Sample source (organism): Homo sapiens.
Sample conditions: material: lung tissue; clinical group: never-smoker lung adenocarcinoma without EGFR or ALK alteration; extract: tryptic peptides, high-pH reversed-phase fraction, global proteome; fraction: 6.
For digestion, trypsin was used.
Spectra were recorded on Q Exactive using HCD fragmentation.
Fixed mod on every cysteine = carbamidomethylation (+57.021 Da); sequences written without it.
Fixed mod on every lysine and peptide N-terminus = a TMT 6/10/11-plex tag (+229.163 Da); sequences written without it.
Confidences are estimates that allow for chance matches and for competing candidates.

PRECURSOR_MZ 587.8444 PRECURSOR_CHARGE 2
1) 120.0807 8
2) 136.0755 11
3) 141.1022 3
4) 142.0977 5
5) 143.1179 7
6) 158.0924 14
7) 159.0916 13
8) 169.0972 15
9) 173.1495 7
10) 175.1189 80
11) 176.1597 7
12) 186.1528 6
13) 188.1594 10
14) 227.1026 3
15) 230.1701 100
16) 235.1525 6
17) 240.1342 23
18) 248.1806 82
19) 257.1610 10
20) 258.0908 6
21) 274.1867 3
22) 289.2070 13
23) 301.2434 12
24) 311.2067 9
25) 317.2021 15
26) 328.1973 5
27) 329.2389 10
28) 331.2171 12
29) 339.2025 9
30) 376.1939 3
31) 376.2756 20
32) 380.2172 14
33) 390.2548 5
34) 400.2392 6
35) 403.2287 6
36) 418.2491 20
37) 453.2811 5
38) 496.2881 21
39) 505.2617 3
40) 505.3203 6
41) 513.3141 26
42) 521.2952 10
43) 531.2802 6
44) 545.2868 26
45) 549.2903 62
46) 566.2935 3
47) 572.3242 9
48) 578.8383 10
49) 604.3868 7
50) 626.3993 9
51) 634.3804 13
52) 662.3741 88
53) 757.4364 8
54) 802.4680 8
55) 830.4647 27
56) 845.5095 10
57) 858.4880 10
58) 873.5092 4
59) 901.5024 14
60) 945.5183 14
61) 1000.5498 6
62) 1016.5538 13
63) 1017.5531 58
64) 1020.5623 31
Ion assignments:
| m/z | ion |
|---|---|
| 175.1189 | y(1) |
| 274.1867 | y(2) |
| 513.3141 | y(5) |
| 257.1610 | y(5)(2+) |
| 626.3993 | y(6) |
| 757.4364 | y(7) |
| 858.4880 | y(8) |
| 317.2021 | b(1) |
| 418.2491 | b(2) |
| 549.2903 | b(3) |
| 662.3741 | b(4) |
| 830.4647 | b(6) |
| 901.5024 | b(7) |
| 158.0924 | y(1)-NH3 |
| 328.1973 | y(3)-NH3 |
| 496.2881 | y(5)-NH3 |
| 400.2392 | b(2)-H2O |
| 531.2802 | b(3)-H2O |
| 289.2070 | a(1) |
| 390.2548 | a(2) |
| 521.2952 | a(3) |
| 634.3804 | a(4) |
| 802.4680 | a(6) |
| 873.5092 | a(7) |
| 578.8383 | precursor-H2O(2+) |
| 141.1022 | internal PA-CO |
| 169.0972 | internal PA |
| 240.1342 | internal PAA |
| 339.2025 | internal PAAV |
| 230.1701 | whole tag |
ID: STMLPAAVR
Certainty: very high, 99%
Next best: none close
Explained intensity: 59%; Bond coverage: 7 of 8; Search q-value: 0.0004; Source protein: Protein transport protein Sec24D (SEC24D, O94855); Precursor neutral mass: 1173.674 Da